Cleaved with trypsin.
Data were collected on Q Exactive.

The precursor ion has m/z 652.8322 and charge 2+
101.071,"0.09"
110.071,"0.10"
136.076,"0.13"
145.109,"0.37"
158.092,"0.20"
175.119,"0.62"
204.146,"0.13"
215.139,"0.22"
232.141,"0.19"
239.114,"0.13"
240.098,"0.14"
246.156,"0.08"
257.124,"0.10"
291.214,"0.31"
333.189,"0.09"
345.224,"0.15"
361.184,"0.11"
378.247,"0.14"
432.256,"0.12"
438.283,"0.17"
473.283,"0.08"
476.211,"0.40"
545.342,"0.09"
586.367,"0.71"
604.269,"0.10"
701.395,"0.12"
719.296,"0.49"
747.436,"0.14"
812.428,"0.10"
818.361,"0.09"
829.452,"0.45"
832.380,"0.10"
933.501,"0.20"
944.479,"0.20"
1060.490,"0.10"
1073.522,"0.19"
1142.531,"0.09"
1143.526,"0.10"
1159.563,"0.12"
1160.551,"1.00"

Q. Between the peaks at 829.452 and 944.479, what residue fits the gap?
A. Taking the difference yields 115.027, in agreement with aspartate (D), residue mass 115.027.

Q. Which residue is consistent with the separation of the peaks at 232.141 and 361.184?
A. Observed difference: 129.043. Matching residue: glutamate (E). Residue mass: 129.043.

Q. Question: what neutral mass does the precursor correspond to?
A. A neutral mass of 1303.650 Da follows from (m/z − 1.00728) × 2.

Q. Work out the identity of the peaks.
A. 175.119 [y1], 345.224 [y3], 473.283 [y4], 586.367 [y5], 701.395 [y6], 829.452 [y7], 944.479 [y8], 1073.522 [y9], 232.141 [b1], 361.184 [b2], 476.211 [b3], 604.269 [b4], 719.296 [b5], 832.380 [b6], 158.092 [y1-NH3], 812.428 [y7-NH3], 204.146 [a1], 333.189 [a2], 101.071 [imm. Q], 145.109 [intact tag]

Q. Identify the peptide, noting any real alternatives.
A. {"[iTRAQ4plex]-SEDQDLQGLR": "99%"}